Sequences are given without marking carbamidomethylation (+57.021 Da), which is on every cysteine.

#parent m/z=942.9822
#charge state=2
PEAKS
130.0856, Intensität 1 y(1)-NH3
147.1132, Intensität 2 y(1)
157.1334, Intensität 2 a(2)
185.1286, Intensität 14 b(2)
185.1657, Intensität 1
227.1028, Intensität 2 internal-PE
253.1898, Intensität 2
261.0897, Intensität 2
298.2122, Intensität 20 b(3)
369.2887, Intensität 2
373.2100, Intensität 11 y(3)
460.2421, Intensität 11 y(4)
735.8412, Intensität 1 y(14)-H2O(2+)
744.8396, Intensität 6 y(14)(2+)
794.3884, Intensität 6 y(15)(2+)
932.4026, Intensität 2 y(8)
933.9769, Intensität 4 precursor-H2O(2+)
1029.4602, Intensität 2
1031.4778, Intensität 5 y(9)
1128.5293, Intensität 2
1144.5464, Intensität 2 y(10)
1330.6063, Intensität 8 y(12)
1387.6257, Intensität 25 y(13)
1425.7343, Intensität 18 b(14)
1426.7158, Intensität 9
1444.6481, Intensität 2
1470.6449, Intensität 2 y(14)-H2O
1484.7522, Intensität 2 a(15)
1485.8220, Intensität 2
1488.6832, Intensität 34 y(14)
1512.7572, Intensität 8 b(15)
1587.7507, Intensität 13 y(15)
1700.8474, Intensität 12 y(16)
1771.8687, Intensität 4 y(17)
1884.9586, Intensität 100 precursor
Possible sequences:
1. LALVTGGEIVSTFDSPEK plus a sodium ion in place of a proton (+21.982 Da), site not determined, probable
Protein match: T-complex protein 1 subunit beta (LOC113508363, A0A7E5X1U5) | Protein positions: 324-341 | Taxon: Trichoplusia ni | Neutral mass: 1883.950 Da

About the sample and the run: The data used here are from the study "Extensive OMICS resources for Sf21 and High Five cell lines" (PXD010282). Species in the dataset: Spodoptera frugiperda and Trichoplusia ni. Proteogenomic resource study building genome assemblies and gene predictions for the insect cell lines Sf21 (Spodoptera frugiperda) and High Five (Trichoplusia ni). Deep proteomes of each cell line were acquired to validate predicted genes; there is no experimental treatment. Digested with trypsin. Where isotope peaks gave a fragment's charge, it was converted to its singly charged m/z.